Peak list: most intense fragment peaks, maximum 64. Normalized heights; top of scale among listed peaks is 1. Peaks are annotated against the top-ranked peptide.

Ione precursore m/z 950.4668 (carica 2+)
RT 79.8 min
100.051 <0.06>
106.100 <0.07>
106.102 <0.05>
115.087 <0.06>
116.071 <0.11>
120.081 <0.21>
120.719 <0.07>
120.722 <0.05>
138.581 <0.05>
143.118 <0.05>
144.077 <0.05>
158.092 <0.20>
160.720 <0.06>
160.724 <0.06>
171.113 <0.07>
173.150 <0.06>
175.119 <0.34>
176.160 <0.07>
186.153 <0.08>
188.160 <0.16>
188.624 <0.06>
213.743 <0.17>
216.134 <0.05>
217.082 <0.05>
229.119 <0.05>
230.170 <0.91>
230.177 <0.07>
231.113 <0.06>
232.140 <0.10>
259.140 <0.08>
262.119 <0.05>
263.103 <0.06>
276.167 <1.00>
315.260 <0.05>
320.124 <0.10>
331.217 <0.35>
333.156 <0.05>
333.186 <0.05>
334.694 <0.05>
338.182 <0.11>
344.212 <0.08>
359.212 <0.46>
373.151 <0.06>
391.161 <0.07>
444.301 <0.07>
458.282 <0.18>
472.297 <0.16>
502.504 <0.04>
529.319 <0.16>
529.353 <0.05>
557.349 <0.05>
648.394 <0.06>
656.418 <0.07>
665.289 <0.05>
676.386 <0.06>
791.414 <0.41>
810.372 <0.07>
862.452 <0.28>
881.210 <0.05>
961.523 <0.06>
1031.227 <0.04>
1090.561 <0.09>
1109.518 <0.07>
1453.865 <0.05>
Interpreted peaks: 276.167 (y2) | 230.170 (tag ion) | 359.212 (b1) | 791.414 (b5) | 331.217 (a1) | 175.119 (y1) | 862.452 (b6) | 120.081 (Imm-F) | 158.092 (y1-NH3) | 472.297 (b2) | 529.319 (b3) | 320.124 (internal GFD) | 1090.561 (b8) | 259.140 (y2-NH3) | 391.161 (internal EFN) | 171.113 (internal LG) | 1109.518 (y10) | 810.372 (y7) | 444.301 (a2) | 373.151 (internal EFN-H2O) | 676.386 (b4) | 263.103 (internal FD) | 961.523 (b7) | 648.394 (a4) | 262.119 (internal FN) | 229.119 (internal VE) | 143.118 (internal LG-CO) | 333.156 (internal FNA) | 217.082 (internal DT)
First choice: (+229.16)-ELGFDAVEFNASDTR (near certain, 99%)
Modifications: a TMT 6/10/11-plex tag on the N-terminus
Molecular formula: C80[13C]4H127N20[15N]O29
Monoisotopic mass: 1898.9213 Da
Bond coverage: 10 of 14
Protein match: Replication factor C subunit 1 (Gnf1, P35600)
Position in protein: 503-517
Protein's organism: Drosophila melanogaster
Observed mass: 1898.919 Da
Order taken from the database: F9-D13

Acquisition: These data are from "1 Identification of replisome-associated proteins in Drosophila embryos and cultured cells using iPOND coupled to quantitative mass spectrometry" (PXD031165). Organism(s): Drosophila melanogaster. The digest was prepared with trypsin. Fragmented using HCD.